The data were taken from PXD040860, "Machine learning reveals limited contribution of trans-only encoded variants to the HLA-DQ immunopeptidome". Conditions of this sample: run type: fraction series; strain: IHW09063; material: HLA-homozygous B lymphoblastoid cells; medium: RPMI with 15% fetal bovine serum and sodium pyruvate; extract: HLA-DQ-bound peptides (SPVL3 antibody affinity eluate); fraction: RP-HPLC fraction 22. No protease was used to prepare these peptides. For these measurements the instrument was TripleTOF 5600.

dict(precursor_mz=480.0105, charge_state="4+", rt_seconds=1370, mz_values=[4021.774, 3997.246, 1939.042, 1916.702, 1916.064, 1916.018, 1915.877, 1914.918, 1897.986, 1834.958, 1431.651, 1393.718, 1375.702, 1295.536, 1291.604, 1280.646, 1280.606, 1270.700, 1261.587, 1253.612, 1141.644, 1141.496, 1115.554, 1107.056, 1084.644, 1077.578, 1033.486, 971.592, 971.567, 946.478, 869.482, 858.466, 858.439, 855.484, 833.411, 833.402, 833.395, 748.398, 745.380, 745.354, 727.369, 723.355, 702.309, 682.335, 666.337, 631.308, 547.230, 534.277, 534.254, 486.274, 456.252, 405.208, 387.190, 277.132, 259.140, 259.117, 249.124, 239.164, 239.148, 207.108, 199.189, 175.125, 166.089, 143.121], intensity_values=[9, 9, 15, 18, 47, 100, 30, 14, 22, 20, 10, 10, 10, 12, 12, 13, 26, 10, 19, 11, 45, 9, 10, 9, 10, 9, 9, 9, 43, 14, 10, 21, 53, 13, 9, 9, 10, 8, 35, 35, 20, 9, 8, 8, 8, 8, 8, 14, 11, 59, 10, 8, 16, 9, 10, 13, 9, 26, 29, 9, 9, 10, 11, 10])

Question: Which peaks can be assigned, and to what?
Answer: 175.125: y1 +R; 745.354: y6; 249.124: y6³⁺; 858.439: y7 +L; 486.274: y8²⁺ +L; 1084.644: y9 +I; 1141.644: y10 +G; 1270.700: y11 +E; 405.208: b3 +FEK; 534.254: b4 +E; 833.402: b7 +LEG; 946.478: b8 +I; 727.369: y6-H2O; 534.277: y9-NH3²⁺; 1253.612: y11-NH3; 748.398: y13-NH3²⁺; 259.117: b2-H2O; 387.190: b3-H2O

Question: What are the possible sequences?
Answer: FEKELEGILLPSDRDR, probability 0.99

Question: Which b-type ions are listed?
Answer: b3, b4, b7 and b8.

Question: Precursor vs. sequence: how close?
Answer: The calculated m/z equals 480.0074; accordingly, the error equals +6.5 ppm.